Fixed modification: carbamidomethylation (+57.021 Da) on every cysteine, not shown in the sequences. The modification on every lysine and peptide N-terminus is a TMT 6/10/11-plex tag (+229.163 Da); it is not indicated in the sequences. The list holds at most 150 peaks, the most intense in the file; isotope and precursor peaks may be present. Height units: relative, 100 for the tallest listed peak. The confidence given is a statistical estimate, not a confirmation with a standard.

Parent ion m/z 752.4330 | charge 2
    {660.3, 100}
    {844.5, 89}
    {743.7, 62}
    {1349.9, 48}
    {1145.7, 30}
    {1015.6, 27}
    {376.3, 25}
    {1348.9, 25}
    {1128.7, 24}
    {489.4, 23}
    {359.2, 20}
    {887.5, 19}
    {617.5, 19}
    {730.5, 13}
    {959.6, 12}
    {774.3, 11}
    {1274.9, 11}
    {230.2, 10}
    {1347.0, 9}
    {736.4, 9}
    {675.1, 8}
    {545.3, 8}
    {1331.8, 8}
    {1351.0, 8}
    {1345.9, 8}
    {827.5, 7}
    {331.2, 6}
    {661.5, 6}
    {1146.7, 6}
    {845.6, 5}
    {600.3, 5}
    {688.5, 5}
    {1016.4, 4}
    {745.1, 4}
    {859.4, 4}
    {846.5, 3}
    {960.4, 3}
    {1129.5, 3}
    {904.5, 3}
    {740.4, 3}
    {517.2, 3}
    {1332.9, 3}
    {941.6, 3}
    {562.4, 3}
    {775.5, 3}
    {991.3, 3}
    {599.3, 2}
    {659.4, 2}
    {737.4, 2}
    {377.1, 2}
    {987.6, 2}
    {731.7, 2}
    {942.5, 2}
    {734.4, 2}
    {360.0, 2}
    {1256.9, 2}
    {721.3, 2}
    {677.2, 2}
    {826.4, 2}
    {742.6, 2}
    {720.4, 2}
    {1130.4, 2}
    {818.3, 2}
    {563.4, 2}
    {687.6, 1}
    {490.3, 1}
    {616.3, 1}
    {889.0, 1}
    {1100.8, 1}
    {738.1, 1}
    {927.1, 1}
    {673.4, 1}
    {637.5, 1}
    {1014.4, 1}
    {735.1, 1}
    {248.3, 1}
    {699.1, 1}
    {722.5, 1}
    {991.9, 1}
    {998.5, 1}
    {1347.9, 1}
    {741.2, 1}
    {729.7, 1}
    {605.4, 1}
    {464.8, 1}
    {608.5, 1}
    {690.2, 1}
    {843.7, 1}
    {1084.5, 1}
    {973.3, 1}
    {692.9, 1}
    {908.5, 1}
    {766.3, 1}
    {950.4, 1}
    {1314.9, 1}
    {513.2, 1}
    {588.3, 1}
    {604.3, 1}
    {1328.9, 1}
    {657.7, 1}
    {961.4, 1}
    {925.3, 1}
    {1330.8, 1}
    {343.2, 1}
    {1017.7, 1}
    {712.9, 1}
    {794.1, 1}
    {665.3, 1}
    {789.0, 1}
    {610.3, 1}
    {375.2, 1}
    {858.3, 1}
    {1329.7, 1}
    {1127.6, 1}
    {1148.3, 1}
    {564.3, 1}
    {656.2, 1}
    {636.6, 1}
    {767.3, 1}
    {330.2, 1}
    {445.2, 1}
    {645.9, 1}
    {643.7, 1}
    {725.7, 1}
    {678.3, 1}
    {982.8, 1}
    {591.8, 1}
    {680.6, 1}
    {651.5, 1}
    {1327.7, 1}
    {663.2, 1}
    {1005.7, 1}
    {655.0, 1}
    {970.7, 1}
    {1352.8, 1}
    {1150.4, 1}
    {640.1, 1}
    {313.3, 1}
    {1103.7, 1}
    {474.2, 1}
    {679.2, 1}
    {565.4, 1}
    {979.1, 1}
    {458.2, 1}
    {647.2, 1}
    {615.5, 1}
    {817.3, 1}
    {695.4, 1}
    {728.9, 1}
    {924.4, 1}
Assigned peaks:
- y1, 376.3
- y2, 489.4
- y3, 617.5
- y4, 730.5
- y5, 844.5
- y6, 959.6
- y7, 1145.7
- b1, 359.2
- b2, 545.3
- b3, 660.3
- b4, 774.3
- b5, 887.5
- b6, 1015.6
- b7, 1128.7
- y3-H2O, 599.3
- y5-NH3, 827.5
- y6-H2O, 941.6
- a1, 331.2
- a2, 517.2
- a5, 859.4
- a6, 987.6
- precursor-H2O²⁺, 743.7
- y2+i, 490.3
- b3+i, 661.5
- y4+i, 731.7
- b4+i, 775.5
- y5+i, 845.6
- y6+i, 960.4
- b6+i, 1016.4
- b7+i, 1129.5
- y7+i, 1146.7
Candidate: EWDNLQLK [high]
Calculated monoisotopic mass: 1502.8499 Da | Error: +1.0 ppm | Intensity explained: 65% | Bond coverage: 7 of 7 | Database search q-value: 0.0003 | Protein: Ribosome biogenesis regulatory protein (PAPYR_9648, A0ABQ8U7W7) | Species: Paratrimastix pyriformis | Precursor neutral mass: 1502.851 Da

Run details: In terms of species, the sample is from Paratrimastix pyriformis. Sample details: material: cells; tmt channels: differential centrifugation subcellular fractions (LOPIT). Cleaved with trypsin. Precursors were fragmented using CID; instrument: Orbitrap Fusion. Expect fragment mass errors of up to 0.5 m/z.